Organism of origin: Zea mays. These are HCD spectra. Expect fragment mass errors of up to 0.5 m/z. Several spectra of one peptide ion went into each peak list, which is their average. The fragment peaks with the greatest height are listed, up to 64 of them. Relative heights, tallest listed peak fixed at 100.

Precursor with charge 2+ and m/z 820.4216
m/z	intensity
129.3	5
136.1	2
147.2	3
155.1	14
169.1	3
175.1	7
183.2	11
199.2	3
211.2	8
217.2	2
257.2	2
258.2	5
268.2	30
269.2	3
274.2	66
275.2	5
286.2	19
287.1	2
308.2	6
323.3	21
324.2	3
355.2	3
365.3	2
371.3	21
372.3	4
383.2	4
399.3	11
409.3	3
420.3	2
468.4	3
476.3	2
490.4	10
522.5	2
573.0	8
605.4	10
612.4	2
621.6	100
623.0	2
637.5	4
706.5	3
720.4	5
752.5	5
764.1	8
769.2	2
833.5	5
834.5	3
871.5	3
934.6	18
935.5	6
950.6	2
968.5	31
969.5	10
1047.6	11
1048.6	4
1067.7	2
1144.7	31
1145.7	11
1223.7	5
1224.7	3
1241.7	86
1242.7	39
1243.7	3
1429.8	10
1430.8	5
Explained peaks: {"175.1": "y1", "183.2": "a2", "211.2": "b2", "257.2": "y2-NH3", "268.2": "b3", "274.2": "y2", "371.3": "a4 or y3-H2O", "399.3": "b4", "468.4": "a5", "490.4": "y4", "573.0": "y10++", "605.4": "y5", "612.4": "y11-H2O++", "621.6": "y11++", "706.5": "b7", "720.4": "y6", "764.1": "y14++", "833.5": "y7", "834.5": "y7 isotope", "934.6": "y8", "935.5": "y8 isotope", "1047.6": "y9", "1048.6": "y9 isotope", "1144.7": "y10", "1145.7": "y10 isotope", "1241.7": "y11", "1242.7": "y11 isotope", "1429.8": "y13", "1430.8": "y13 isotope"}
First choice: LPGMPPITLDDTDVR
Assignment confidence: 99%
Modified residues: none
Monoisotopic mass: 1638.8287 Da
Bond coverage: 13 of 14
Residues the ladder does not order: T12-D13